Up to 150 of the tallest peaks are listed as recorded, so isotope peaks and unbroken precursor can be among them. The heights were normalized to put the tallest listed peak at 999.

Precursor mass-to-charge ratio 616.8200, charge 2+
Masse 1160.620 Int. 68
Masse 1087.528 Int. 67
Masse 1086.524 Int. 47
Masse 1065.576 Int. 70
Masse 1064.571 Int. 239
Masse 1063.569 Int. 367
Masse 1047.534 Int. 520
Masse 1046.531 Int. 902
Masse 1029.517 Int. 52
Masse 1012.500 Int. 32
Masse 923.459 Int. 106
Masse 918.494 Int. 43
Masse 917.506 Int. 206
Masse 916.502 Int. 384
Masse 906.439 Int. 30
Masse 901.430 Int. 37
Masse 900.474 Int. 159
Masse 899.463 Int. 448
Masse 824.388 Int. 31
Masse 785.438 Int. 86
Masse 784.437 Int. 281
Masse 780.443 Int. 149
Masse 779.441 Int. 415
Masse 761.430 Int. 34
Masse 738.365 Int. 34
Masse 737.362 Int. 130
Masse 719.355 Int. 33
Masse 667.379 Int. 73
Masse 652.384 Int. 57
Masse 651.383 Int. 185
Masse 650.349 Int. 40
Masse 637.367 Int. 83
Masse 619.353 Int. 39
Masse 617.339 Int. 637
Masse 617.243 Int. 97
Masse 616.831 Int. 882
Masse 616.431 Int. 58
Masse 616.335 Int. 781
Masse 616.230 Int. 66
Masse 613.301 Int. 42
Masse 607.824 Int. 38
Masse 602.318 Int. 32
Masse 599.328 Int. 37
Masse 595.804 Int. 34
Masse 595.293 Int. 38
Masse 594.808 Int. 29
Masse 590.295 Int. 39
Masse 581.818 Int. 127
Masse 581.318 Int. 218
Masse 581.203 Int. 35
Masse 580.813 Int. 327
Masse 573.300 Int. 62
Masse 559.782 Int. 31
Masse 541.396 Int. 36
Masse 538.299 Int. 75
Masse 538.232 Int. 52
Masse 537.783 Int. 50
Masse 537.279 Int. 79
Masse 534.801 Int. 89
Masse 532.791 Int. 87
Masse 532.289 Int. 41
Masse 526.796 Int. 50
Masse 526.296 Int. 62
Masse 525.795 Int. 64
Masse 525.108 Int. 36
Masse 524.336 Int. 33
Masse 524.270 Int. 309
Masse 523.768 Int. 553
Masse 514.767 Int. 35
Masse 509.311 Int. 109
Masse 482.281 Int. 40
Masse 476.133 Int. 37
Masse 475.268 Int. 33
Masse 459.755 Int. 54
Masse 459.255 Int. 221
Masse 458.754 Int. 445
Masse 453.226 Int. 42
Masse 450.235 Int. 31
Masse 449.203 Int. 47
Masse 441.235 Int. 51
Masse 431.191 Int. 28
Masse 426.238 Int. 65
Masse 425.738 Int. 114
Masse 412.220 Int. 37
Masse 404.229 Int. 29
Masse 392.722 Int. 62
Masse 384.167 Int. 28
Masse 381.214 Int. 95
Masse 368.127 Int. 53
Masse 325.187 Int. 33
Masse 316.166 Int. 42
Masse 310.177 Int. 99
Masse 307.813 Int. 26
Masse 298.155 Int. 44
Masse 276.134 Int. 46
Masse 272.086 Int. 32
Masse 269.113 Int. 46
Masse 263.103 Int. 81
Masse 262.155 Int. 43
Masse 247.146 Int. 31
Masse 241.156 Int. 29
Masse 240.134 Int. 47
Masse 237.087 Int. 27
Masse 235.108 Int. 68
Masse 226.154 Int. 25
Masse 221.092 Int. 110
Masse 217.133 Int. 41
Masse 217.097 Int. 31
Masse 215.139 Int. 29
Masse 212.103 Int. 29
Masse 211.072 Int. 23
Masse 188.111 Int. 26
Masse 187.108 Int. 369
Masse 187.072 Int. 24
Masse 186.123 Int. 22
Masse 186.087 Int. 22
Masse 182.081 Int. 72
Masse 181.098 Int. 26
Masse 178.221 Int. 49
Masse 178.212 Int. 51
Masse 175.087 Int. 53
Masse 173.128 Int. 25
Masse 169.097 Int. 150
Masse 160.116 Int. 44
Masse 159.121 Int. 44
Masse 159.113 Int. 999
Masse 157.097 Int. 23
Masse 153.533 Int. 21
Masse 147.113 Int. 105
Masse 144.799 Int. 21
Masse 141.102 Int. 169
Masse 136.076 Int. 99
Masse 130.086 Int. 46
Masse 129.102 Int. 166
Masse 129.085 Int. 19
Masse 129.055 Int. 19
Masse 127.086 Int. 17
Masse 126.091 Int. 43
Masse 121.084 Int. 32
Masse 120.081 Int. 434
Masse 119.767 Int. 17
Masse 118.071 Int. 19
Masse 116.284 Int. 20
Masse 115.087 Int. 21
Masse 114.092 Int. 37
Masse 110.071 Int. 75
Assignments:
- y1 +K, 147.113
- y2 +Y, 310.177
- y3 +A, 381.214
- y4 +K, 509.311
- y5 +Q, 637.367
- y6 +F, 784.437
- y6^2, 392.722
- y7 +D, 899.463
- y7^2, 450.235
- y8 +F, 1046.531
- y8^2, 523.768
- y9^2 +V, 573.300
- b2 +SV, 187.108
- b4 +FD, 449.203
- b8, 923.459
- b9 +Y, 1086.524
- y1-H2O, 129.102
- y1-NH3, 130.086
- y7-H2O^2, 441.235
- y8-H2O^2, 514.767
- b2-H2O, 169.097
- b3-H2O, 316.166
- b4-H2O, 431.191
- b8-NH3, 906.439
- b8-H2O^2, 453.226
- a2, 159.113
- int. AY, 235.108
- int. VF, 247.146
- int. FD, 263.103
- int. FQ, 276.134
- int. FQK, 404.229
- int. FQKA, 475.268
- int. FDFQ, 538.232
- imm. F, 120.081
- imm. Y, 136.076
- imm. F M+1, 121.084
- a2 M+1, 160.116
- b2 M+1, 188.111
- y8^2 M+1, 524.270
- y6 M+1, 785.438
- y7 M+1, 900.474
- y8 M+1, 1047.534
Ranked matches:
1. SVFDFQKAYK 0.99
Calculated monoisotopic mass: 1231.6237 Da; Precursor error: +1.4 ppm; Share of listed intensity explained: 42%; Order not shown by the fragments: none
Probably mixed in: APFHQLRISY (2+, m/z 616.33): y1 182.081, y2 269.113, y4 538.299, y5 651.383, y6 779.441, y7 916.502, y8 1063.569, y9 1160.620

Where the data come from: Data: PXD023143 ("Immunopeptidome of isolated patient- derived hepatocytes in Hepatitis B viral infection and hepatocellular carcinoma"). Source species: Homo sapiens. Recorded for this sample: extract: HLA-I bound peptides (immunoprecipitation). The spectra come from peptides that were not subjected to protease digestion. How were the spectra acquired? On Orbitrap Fusion Lumos, using HCD.